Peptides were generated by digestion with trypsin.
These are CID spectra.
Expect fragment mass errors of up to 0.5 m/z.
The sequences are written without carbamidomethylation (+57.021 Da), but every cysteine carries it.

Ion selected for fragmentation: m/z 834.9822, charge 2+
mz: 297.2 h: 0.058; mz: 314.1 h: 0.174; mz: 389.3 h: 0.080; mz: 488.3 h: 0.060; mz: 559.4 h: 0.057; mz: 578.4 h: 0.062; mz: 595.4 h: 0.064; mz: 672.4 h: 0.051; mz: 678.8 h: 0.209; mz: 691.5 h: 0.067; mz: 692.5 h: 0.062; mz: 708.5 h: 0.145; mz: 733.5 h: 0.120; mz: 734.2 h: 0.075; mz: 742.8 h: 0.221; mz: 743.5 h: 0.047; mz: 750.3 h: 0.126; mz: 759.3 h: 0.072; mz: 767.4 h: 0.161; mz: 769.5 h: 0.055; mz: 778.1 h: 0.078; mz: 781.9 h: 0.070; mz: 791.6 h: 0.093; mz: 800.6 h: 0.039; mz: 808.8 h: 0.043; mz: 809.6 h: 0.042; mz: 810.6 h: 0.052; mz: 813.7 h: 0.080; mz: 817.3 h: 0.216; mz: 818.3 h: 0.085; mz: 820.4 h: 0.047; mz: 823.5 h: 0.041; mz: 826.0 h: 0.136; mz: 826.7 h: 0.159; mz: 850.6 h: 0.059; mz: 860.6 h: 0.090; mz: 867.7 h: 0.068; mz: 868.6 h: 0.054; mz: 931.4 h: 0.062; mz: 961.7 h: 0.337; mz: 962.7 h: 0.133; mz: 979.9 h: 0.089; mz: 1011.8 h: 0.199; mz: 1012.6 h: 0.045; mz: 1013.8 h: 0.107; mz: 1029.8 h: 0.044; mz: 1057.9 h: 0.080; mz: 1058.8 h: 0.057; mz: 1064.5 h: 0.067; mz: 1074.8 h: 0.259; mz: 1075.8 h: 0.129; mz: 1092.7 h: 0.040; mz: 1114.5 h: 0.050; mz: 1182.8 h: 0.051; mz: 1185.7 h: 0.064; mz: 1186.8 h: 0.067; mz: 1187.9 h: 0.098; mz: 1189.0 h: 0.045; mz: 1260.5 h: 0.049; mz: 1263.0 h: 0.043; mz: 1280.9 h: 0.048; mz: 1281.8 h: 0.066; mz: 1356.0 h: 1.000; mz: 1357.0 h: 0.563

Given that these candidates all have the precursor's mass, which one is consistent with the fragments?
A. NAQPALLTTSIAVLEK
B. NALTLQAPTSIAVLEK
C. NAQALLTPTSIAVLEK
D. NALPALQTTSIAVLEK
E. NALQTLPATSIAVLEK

NAQPALLTTSIAVLEK (A). The b and y ions that match come to 18 for A, 11 for B, 14 for C, 12 for D and 11 for E.

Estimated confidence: 0.99
Peak labels: 297.2 b3-NH3, 314.1 b3, 389.3 y3, 488.3 y4, 559.4 y5, 578.4 b6-NH3, 595.4 b6, 672.4 y6, 678.8 y13²⁺, 691.5 b7-NH3, 708.5 b7, 742.8 y14²⁺, 778.1 y15²⁺, 791.6 b8-H2O, 826.0 precursor-H2O²⁺, 860.6 y8, 961.7 y9, 962.7 y9 M+1, 1074.8 y10, 1075.8 y10 M+1, 1092.7 b11-H2O, 1187.9 y11, 1189.0 y11 M+1, 1280.9 b13, 1356.0 y13, 1357.0 y13 M+1